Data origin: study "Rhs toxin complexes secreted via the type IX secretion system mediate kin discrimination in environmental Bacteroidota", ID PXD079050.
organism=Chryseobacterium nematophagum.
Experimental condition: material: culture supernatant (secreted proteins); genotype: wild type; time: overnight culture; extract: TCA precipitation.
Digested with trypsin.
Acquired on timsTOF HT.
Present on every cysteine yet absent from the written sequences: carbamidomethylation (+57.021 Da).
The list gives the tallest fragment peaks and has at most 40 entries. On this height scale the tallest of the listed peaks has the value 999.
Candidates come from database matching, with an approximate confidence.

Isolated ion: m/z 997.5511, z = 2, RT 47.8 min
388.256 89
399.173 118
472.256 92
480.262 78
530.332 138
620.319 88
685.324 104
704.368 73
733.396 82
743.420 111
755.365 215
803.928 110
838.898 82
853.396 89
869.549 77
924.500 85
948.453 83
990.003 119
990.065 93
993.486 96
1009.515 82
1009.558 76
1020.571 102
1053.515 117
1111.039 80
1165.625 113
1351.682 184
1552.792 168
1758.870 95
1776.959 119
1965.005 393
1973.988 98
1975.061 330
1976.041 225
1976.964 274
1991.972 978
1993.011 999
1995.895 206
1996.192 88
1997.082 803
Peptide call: SRVQ[Deamidated]PADQGLQGLIAAGLAK, likely, 80%
Measured neutral mass: 1993.088 Da
Annotated peaks:
388.256	y4
530.332	y6
472.256	b4
755.365	b7
1053.515	b10
1351.682	b13
803.928	b16^2+
1776.959	b18
924.500	b19^2+